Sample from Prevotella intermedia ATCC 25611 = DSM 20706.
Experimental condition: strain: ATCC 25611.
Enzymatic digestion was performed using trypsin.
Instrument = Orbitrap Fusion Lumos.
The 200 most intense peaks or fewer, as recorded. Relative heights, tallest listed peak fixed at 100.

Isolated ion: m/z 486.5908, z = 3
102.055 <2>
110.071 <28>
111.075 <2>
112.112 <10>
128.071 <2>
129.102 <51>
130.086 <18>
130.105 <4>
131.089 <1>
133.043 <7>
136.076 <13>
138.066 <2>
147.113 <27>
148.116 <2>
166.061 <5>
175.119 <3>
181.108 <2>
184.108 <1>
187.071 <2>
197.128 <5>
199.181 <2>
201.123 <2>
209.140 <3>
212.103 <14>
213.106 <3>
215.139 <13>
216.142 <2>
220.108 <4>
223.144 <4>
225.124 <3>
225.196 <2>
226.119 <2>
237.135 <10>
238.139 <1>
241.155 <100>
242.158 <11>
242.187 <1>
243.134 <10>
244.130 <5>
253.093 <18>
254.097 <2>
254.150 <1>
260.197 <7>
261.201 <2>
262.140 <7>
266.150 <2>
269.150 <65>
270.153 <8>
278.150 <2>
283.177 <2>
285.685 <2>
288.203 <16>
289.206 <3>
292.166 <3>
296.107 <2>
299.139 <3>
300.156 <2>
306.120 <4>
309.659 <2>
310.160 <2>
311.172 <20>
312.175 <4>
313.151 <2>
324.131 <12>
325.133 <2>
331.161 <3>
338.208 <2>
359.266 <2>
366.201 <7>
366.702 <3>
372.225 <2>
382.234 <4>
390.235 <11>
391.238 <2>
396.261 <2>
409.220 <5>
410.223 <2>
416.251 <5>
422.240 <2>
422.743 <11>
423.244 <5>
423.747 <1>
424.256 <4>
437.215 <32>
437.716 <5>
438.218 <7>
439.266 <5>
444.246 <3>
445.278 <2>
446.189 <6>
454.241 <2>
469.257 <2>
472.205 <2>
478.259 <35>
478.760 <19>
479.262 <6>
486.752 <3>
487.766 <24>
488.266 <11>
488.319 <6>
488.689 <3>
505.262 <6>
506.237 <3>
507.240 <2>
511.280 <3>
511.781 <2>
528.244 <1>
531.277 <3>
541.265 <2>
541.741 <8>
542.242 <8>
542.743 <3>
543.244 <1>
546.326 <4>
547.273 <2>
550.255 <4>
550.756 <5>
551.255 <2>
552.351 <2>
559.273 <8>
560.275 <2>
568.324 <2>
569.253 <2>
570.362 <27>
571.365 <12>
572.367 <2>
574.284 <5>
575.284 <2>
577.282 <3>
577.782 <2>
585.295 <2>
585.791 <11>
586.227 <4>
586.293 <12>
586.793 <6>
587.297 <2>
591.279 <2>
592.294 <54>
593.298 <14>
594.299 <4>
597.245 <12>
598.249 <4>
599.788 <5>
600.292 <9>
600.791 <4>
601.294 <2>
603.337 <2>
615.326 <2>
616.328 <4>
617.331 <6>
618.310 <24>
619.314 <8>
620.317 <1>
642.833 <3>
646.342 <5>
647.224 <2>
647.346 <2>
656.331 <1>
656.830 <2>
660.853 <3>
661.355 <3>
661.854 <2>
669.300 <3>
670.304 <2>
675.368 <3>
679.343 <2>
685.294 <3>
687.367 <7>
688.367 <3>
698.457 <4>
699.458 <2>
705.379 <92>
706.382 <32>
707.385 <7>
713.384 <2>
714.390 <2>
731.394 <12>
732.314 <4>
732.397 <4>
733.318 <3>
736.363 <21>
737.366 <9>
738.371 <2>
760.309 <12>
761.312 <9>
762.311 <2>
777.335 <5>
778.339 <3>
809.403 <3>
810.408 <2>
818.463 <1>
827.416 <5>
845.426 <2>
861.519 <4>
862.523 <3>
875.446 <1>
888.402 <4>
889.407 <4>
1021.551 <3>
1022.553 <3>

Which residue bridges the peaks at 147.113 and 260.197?
Gap of 113.084 observed, consistent with residue mass 113.084 for leucine or isoleucine (L/I).

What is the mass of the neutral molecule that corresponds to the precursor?
The calculation (m/z − 1.00728) × 3 returns 1456.751 Da.

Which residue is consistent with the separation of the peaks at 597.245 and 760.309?
A difference of 163.064 is observed; it matches tyrosine (Y), residue mass 163.063.

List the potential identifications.
HDAIC[+57.0215]YKPNVLK [very high, 99%]

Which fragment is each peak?
147.113 -> y1, 260.197 -> y2, 359.266 -> y3, 570.362 -> y5, 285.685 -> y5^2, 698.457 -> y6, 861.519 -> y7, 1021.551 -> y8, 511.280 -> y8^2, 603.337 -> y10^2, 660.853 -> y11^2, 253.093 -> b2, 324.131 -> b3, 437.215 -> b4, 597.245 -> b5, 760.309 -> b6, 888.402 -> b7, 550.255 -> b9^2, 599.788 -> b10^2, 656.331 -> b11^2, 129.102 -> y1-18, 130.086 -> y1-17, 242.187 -> y2-18, 306.120 -> b3-18, 541.741 -> b9-17^2, 591.279 -> b10-17^2, 409.220 -> a4, 569.253 -> a5, 732.314 -> a6, 300.156 -> int(DAI), 311.172 -> int(PNV), 424.256 -> int(PNVL), 439.266 -> int(KPNV), 110.071 -> imm(H), 133.043 -> imm(C(cam)), 136.076 -> imm(Y), 111.075 -> imm(H)+i, 130.105 -> y1-18+i, 131.089 -> y1-17+i, 148.116 -> y1+i, 254.097 -> b2+i, 261.201 -> y2+i, 312.175 -> int(PNV)+i, 325.133 -> b3+i, 410.223 -> a4+i, 438.218 -> b4+i, 511.781 -> y8^2+i, 542.242 -> b9-17^2+i, 542.743 -> b9-17^2+2i, 543.244 -> b9-17^2+3i, 571.365 -> y5+i, 572.367 -> y5+2i, 598.249 -> b5+i, 656.830 -> b11^2+i, 661.355 -> y11^2+i, 661.854 -> y11^2+2i, 699.458 -> y6+i, 733.318 -> a6+i, 761.312 -> b6+i, 762.311 -> b6+2i, 862.523 -> y7+i, 889.407 -> b7+i, 1022.553 -> y8+i

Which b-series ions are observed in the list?
b2, b3, b4, b5, b6, b7, b9, b10 and b11.

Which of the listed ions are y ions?
y1, y2, y3, y5, y6, y7, y8, y10 and y11.

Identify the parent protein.
2,6-beta-D-fructofuranosidase (CTM50_06875, A0A2D3NBH7), residues 102 to 113; it is shared, with other genes numbering 5.